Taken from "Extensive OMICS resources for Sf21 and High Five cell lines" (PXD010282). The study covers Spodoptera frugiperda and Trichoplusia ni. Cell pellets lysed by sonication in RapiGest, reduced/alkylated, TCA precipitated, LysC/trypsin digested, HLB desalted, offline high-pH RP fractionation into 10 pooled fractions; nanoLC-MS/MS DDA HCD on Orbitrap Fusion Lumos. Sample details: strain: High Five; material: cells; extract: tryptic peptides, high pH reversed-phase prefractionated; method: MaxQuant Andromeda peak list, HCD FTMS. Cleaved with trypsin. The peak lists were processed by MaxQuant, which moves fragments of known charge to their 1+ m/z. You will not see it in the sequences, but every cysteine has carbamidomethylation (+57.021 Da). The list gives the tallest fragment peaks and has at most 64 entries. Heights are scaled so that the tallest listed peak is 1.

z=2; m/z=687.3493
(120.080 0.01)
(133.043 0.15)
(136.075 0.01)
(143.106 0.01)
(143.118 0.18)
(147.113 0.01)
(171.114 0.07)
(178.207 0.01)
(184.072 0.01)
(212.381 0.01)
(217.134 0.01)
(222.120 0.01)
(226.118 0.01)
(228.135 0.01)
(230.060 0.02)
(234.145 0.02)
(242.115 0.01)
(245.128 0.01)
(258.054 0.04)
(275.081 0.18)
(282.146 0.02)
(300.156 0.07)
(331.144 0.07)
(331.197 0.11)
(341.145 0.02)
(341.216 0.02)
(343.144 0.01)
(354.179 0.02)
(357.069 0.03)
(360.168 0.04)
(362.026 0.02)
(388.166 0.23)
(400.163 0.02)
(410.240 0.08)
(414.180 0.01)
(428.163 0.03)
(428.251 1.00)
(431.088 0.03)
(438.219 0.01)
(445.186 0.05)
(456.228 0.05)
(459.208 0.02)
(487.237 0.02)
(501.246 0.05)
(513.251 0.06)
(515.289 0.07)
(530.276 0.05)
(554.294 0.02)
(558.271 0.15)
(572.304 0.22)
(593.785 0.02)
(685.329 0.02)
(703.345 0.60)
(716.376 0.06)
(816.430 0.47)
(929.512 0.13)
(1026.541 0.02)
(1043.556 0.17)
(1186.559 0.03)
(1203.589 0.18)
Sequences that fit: {"AVCNLIMGSPPSK": 0.99}
Modifications: only the fixed ones | Theoretical neutral mass: 1372.6843 Da | Explained intensity: 85% | Bond coverage: 10 of 12 | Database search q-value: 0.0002 | Source protein: RNA-binding protein pno1 (LOC113494309, A0A7E5VJL9) | Organism: Trichoplusia ni | Precursor neutral mass: 1372.684 Da | Residues whose order the peaks leave open: A1-V2, G8-S9
Ions assigned: immonium C(cam) = 133.043; a(2) = 143.118; y(1) = 147.113; b(2) = 171.114; int. NL = 228.135; y(2) = 234.145; int. GSP = 242.115; int. CN = 275.081; int. SPP = 282.146; b(3) = 331.144; y(3) = 331.197; int. NLI = 341.216; int. CNL = 388.166; y(4)-H2O = 410.240; b(4)-NH3 = 428.163; y(4) = 428.251; b(4) = 445.186; int. VCNL = 487.237; int. CNLI = 501.246; a(5) = 530.276; y(6)-H2O = 554.294; b(5) = 558.271; y(6) = 572.304; y(11)-NH3^2 = 593.785; y(7)-H2O = 685.329; y(7) = 703.345; y(8) = 816.430; y(9) = 929.512; y(10) = 1043.556; y(11)-NH3 = 1186.559; y(11) = 1203.589